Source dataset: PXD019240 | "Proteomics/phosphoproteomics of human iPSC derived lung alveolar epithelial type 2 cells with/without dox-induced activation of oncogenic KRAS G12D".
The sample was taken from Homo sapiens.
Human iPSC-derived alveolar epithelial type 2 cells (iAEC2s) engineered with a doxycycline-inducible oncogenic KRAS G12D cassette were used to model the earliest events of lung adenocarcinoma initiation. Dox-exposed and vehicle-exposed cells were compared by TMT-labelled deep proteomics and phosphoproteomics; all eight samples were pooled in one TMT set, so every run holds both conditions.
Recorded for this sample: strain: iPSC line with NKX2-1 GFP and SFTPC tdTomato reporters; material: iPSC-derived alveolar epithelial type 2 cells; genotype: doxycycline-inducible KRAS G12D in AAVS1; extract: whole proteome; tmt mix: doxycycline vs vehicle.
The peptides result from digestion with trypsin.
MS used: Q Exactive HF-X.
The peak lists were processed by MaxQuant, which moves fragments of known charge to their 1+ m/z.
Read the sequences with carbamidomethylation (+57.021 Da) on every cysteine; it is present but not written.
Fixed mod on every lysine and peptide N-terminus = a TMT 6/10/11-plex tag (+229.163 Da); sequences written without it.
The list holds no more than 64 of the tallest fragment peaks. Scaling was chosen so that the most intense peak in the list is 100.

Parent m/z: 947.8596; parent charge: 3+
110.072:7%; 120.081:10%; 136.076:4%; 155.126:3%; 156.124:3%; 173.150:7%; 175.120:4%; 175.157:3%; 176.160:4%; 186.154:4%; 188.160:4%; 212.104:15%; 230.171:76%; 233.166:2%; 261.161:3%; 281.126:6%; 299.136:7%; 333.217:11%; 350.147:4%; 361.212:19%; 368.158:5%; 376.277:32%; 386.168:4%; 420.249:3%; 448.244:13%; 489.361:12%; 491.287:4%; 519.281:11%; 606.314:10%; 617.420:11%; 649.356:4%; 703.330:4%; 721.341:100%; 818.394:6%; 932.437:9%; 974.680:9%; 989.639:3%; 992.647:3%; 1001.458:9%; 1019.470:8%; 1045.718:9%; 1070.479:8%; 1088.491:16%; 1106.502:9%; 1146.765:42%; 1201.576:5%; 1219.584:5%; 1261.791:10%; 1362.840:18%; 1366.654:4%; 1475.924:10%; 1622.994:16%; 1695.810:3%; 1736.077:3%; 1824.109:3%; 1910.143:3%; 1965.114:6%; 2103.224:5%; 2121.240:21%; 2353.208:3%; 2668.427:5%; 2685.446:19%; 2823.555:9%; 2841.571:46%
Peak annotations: 120.08 -> imm. F | 212.10 -> int. PN | 230.17 -> whole tag | 233.17 -> int. IF-CO | 261.16 -> int. IF | 281.13 -> int. PNS-H2O | 299.14 -> int. PNS | 333.22 -> a(1)+ | 361.21 -> b(1)+ | 376.28 -> y(1)+ | 386.17 -> int. PNSS | 420.25 -> a(2)+ | 448.24 -> b(2)+ | 489.36 -> y(2)+ | 491.29 -> a(3)+ | 519.28 -> b(3)+ | 606.31 -> b(4)+ | 617.42 -> y(3)+ | 703.33 -> b(5)-H2O+ | 721.34 -> b(5)+ | 818.39 -> b(6)+ | 932.44 -> b(7)+ | 974.68 -> y(4)+ | 1001.46 -> b(8)-H2O+ | 1019.47 -> b(8)+ | 1045.72 -> y(5)+ | 1088.49 -> b(9)-H2O+ | 1106.50 -> b(9)+ | 1146.77 -> y(6)+ | 1201.58 -> b(10)-H2O+ | 1219.58 -> b(10)+ | 1261.79 -> y(7)+ | 1362.84 -> y(8)+ | 1366.65 -> b(11)+ | 1475.92 -> y(9)+ | 1622.99 -> y(10)+ | 1695.81 -> b(14)+ | 1736.08 -> y(11)+ | 1910.14 -> y(13)+ | 2103.22 -> y(15)-H2O+ | 2121.24 -> y(15)+ | 2353.21 -> b(18)+ | 2841.57 -> prec+
Shortlist:
#1 MSASDPNSSIFLTDTAKQIK (prob. 0.99)
Theoretical neutral mass: 2840.5562 Da; Bond coverage: 19 of 19; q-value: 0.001; Protein's organism: Homo sapiens; Order not shown by the fragments: none